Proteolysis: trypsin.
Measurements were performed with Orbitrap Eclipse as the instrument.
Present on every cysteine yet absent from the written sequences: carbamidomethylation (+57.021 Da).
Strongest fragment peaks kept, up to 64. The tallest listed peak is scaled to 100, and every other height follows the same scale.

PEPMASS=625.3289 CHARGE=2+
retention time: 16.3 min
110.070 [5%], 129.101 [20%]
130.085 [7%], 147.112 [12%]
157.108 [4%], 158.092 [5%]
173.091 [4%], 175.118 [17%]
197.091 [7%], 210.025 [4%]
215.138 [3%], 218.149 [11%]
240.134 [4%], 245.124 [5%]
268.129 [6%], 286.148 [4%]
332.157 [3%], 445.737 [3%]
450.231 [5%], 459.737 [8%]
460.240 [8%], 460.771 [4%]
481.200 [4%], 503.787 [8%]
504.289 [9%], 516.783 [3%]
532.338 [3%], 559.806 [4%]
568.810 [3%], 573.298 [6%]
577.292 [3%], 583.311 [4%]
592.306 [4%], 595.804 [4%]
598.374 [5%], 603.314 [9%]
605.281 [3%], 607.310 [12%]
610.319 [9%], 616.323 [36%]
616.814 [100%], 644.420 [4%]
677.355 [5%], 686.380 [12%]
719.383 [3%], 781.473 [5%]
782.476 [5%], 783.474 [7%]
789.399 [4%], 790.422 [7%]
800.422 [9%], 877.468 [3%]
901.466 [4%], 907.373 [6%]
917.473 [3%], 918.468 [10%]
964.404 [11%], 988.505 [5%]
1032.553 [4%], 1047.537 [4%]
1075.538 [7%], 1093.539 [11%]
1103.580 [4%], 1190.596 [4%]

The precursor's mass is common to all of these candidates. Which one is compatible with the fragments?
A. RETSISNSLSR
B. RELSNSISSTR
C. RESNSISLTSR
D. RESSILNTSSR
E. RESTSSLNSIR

Option D: RESSILNTSSR.

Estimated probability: 0.99
Assigned peaks: 175.118: y1+; 450.231: y4+; 677.355: y6+; 877.468: y8+; 1093.539: y10+; 286.148: b2+; 573.298: b5+; 686.380: b6+; 800.422: b7+; 901.466: b8+; 988.505: b9+; 1075.538: b10+; 157.108: y1-H2O+; 158.092: y1-NH3+; 245.124: y2-NH3+; 332.157: y3-NH3+; 1047.537: a10+; 616.323: prec-H2O++; 616.814: prec-NH3++